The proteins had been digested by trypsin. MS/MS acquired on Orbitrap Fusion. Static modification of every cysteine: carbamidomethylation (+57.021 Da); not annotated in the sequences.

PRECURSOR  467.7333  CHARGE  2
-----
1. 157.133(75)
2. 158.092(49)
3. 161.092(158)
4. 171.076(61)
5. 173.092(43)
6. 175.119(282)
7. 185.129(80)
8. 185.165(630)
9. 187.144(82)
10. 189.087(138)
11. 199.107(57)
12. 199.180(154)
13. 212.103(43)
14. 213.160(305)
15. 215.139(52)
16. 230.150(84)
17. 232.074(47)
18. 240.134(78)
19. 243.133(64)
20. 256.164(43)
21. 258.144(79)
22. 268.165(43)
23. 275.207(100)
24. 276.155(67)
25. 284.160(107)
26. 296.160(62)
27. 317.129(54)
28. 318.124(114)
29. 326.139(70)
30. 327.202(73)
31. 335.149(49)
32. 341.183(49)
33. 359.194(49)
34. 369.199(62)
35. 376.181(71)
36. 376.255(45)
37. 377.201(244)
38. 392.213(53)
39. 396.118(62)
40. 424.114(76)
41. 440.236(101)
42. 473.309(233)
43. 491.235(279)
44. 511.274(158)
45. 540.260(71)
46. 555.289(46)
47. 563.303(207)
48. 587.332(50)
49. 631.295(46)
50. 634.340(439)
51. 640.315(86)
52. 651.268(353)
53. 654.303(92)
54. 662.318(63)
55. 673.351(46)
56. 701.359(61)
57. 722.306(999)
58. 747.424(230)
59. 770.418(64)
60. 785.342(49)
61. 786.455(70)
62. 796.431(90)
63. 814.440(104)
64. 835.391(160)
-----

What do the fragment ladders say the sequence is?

The neutral mass of the precursor (m/z 467.7333, 2+) is 933.452 Da.

The y series is read from the C-terminus and starts from water plus a proton (19.018):
y1 175.119: +156.101 = R
y2 335.149: +160.030 = C(+57.02)
y? 491.235: +156.086 = perhaps R, or G + V (order unknown)
y? 651.268: +160.033 = C(+57.02)
y? 722.306: +71.038 = A
y? 835.391: +113.085 = L/I
Delta (MH+ - last y): 99.07 = V

Reading, N- to C-terminus: VLAC(156.086 Da)CR (unresolved stretches are given as masses). L = Leu or Ile.

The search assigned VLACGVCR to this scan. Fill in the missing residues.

GV accounts for the 156.086 gap (calc. 156.090).
The peptide's calculated mass is 933.452 Da.

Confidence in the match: 99%
Annotation: 722.31 y6, 185.17 a2, 651.27 y5, 213.16 b2, 175.12 y1, 491.24 y4, 835.39 y7, 318.12 y2-NH3, 185.13 internal-LA, 157.13 internal-LA-CO, 326.14 y5(2+), 317.13 internal-CGV, 158.09 y1-NH3, 335.15 y2, 232.07 internal-AC
Looks chimeric with: STIASVTEK (2+, m/z 468.26): 189.09 b2, 276.16 y2, 377.20 y3, 563.30 y5, 634.34 y6, 747.42 y7